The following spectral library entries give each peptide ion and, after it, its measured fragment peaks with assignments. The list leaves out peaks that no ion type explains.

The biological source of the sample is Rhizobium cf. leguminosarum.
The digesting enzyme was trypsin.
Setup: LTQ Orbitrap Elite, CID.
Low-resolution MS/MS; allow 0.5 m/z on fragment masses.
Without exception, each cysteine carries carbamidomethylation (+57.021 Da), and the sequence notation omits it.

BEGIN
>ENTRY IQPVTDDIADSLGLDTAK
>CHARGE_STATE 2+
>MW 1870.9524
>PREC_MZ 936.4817
# Product m/z	relative abundance	ion
434.16	3	y4
604.18	6	y6
605.08	3	y6 M+1
804.33	4	y8
816.25	100	y16²⁺
919.33	30	y9
920.15	4	y9 M+1
972.43	5	y10-H2O
990.36	65	y10
1050.29	4	b10-H2O
1068.38	6	b10
1103.40	16	y11
1104.29	4	y11 M+1
1434.50	8	y14
1435.47	3	y14 M+1
1630.72	17	y16
END
Match confidence: confident

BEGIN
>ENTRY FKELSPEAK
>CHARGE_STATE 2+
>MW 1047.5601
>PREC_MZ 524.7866
# Product m/z	relative abundance	ion
217.92	12	y2
275.99	27	b2
405.05	15	b3
406.01	4	b3 M+1
444.15	10	y4
445.11	2	y4 M+1
451.09	19	y8²⁺
490.24	3	a4
501.13	2	b4-NH3
515.74	30	precursor-H2O²⁺
518.20	5	b4
519.21	1	b4 M+1
531.19	15	y5
532.20	3	y5 M+1
605.21	7	b5
606.20	2	b5 M+1
644.28	30	y6
645.27	7	y6 M+1
755.34	7	y7-H2O
773.35	100	y7
774.30	37	y7 M+1
813.28	4	b7-H2O
831.36	22	b7
832.35	9	b7 M+1
874.44	2	a8
902.36	6	b8
903.40	2	b8 M+1
END
Match confidence: confident

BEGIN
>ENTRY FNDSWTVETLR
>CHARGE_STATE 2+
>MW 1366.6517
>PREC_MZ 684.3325
# Product m/z	relative abundance	ion
244.84	6	b2-NH3
261.86	16	b2
287.92	9	y2
359.92	6	b3-NH3
376.98	14	b3
389.03	22	y3
435.96	6	a4
445.94	12	b4-H2O
464.01	14	b4
465.03	6	b4 M+1
500.10	5	y4-H2O
518.10	78	y4
519.06	12	y4 M+1
610.69	9	y10²⁺
617.20	48	y5
618.16	10	y5 M+1
622.12	14	a5
632.02	14	b5-H2O
650.06	29	b5
675.13	67	precursor-H2O²⁺
718.22	100	y6
719.21	34	y6 M+1
733.08	12	b6-H2O
751.22	6	b6
832.27	16	b7-H2O
850.19	16	b7
886.29	9	y7-H2O
887.40	6	y7-H2O M+1
904.38	54	y7
905.29	25	y7 M+1
961.27	7	b8-H2O
962.25	8	b8-NH3
991.35	38	y8
992.35	15	y8 M+1
1106.43	43	y9
1107.39	24	y9 M+1
1220.41	7	y10
END
Match confidence: confident

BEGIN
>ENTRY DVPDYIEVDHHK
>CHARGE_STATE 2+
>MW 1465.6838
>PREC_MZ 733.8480
# Product m/z	relative abundance	ion
421.10	7	y3
536.17	4	y4
590.15	3	b5
617.75	55	y10-H2O²⁺
626.75	100	y10²⁺
635.19	5	y5
676.19	15	y11²⁺
703.20	2	b6
724.76	46	precursor-H2O²⁺
764.21	7	y6
765.25	4	y6 M+1
832.30	3	b7
859.37	3	y7-H2O
877.44	5	y7
878.31	2	y7 M+1
931.30	4	b8
1040.45	4	y8
1041.32	3	y8 M+1
1046.39	4	b9
1183.52	3	b10
1252.60	8	y10
1253.45	5	y10 M+1
1320.54	2	b11
1321.54	2	b11 M+1
END
Match confidence: confident

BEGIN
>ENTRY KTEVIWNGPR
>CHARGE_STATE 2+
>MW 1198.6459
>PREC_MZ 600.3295
# Product m/z	relative abundance	ion
211.98	3	b2-H2O
329.02	10	y3
341.01	3	b3-H2O
341.98	3	b3-NH3
359.09	3	b3
425.16	4	y4-H2O
426.11	5	y4-NH3
430.20	3	a4
440.16	3	b4-H2O
441.17	7	b4-NH3
443.04	17	y4
458.15	6	b4
553.19	4	b5-H2O
571.19	14	b5
572.27	5	b5 M+1
591.63	100	precursor-H2O²⁺
629.25	49	y5
630.20	21	y5 M+1
725.31	3	y6-NH3
740.27	2	b6-NH3
742.34	49	y6
743.34	21	y6 M+1
757.30	2	b6
841.37	29	y7
842.37	14	y7 M+1
854.39	4	b7-NH3
928.35	2	b8
970.45	38	y8
971.44	19	y8 M+1
1053.46	10	y9-H2O
1071.53	78	y9
1072.46	36	y9 M+1
END
Match confidence: confident